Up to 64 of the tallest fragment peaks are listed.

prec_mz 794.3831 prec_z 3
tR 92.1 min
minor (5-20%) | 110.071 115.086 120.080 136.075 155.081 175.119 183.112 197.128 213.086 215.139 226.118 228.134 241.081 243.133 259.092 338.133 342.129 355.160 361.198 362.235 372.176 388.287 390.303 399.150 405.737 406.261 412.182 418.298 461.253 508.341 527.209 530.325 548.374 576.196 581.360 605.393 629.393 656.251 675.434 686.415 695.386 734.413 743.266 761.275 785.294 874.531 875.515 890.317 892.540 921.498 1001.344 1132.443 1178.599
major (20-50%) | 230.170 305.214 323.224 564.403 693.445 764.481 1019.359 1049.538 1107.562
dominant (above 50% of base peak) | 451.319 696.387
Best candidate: M[Oxidation]SPDEGQEELEEVQAELK[TMTpro]
Est. probability: 0.75
Alternatives: MSP[Oxidation]DEGQEELEEVQAELK[TMTpro] [0.25]
Species: Mus musculus; Measured neutral mass: 2380.127 Da
Assigned peaks, taking the likeliest candidate:
451.32,y1
564.40,y2
693.45,y3
764.48,y4
892.54,y5
576.20,b5
761.28,b7
890.32,b8
1019.36,b9
1132.44,b10
675.43,y3-H2O
874.53,y5-H2O
875.52,y5-NH3
743.27,b7-H2O
1001.34,b9-H2O
342.13,internal PDE
372.18,internal EEL
399.15,internal PDEG
527.21,internal PDEGQ
656.25,internal PDEGQE
305.21,intact tag

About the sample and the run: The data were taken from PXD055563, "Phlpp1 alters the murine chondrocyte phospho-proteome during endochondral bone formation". The sample was prepared from Mus musculus. Recorded for this sample: material: chondrocytes; extract: total protein (unenriched); fraction: 11. Digestion enzyme: trypsin. Spectrometer: Orbitrap Fusion Lumos.